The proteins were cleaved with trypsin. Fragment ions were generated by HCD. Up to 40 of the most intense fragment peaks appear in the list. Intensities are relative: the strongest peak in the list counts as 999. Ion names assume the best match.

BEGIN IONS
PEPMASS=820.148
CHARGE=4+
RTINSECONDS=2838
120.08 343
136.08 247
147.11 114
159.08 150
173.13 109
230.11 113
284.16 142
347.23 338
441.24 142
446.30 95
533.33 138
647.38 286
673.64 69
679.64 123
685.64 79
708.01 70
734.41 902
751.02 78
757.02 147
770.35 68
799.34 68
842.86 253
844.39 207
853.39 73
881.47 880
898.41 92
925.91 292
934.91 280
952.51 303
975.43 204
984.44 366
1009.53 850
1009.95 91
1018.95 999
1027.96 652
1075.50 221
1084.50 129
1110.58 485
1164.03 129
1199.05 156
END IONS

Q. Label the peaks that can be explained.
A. immonium F = 120.08, immonium Y = 136.08, y1 = 147.11, a2 = 159.08, TGA internal = 230.11, PSV internal = 284.16, y3 = 347.23, y8 2+ = 441.24, y4 = 446.30, y5 = 533.33, y6 = 647.38, b20 3+ = 685.64, y7 = 734.41, b22 3+ = 757.02, b7 = 799.34, b16 2+ = 842.86, y8 = 881.47, b8 = 898.41, b18 2+ = 934.91, y9 = 952.51, b19-H2O 2+ = 975.43, b19 2+ = 984.44, y10 = 1009.53, b20-H2O 2+ = 1018.95, b20 2+ = 1027.96, b21-H2O 2+ = 1075.50, b21 2+ = 1084.50, y11 = 1110.58, b24 2+ = 1199.05

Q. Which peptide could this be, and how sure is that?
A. ADYPQSHVSSDTASHTPSVSITGAFSNSVSLK, 99%

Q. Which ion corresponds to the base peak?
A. Identity of m/z 1018.95: b20-H2O 2+ - the first 20 residues (ADYPQSHVSSDTASHTPSVS), charge 2+ after loss of water.